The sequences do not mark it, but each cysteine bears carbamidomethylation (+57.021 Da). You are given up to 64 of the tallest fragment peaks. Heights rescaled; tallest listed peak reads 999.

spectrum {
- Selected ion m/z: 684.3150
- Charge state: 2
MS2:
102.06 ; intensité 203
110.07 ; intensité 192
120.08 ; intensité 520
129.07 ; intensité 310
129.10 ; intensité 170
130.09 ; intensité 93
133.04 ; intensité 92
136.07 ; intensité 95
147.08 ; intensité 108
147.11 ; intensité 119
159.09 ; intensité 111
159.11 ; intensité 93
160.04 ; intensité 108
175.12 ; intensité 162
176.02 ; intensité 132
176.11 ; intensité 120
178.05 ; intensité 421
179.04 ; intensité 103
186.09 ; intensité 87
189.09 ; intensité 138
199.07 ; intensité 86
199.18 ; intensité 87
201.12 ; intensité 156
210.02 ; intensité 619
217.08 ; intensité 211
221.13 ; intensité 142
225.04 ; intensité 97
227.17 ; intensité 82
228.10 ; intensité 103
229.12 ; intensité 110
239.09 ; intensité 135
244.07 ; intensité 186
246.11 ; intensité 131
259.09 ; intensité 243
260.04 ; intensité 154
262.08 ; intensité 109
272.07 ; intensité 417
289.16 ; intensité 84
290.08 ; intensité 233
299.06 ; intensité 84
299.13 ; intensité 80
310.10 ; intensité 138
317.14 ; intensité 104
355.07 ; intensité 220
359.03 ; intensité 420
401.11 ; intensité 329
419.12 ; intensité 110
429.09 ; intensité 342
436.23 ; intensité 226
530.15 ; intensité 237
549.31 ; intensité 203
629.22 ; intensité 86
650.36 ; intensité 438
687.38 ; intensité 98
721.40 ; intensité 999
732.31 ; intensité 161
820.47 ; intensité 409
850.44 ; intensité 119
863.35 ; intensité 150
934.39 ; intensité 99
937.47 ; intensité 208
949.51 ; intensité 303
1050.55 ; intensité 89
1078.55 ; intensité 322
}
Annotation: [(175.12, "y1"), (289.16, "y2"), (436.23, "y3"), (549.31, "y4"), (650.36, "y5"), (721.40, "y6"), (820.47, "y7"), (949.51, "y8"), (1078.55, "y9"), (290.08, "b2"), (419.12, "b3"), (272.07, "b2-H2O"), (401.11, "b3-H2O"), (530.15, "b4-H2O"), (629.22, "b5-H2O"), (102.06, "a1"), (262.08, "a2"), (201.12, "internal-EV-CO"), (229.12, "internal-EV"), (259.09, "internal-EE"), (120.08, "immonium F"), (133.04, "immonium C(cam)")]
Peptide candidates:
* ECEEVATLFNR	99%
Mods: only the fixed ones | Calculated monoisotopic mass: 1366.6187 Da | Mass error: -2.4 ppm | Intensity explained: 47% | Backbone bonds with an ion: 9 of 10 | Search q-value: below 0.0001 | Observed mass: 1366.615 Da | Stretches of unproven order: E1-C2

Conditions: Derived from Arabidopsis thaliana. Proteins were digested with trypsin.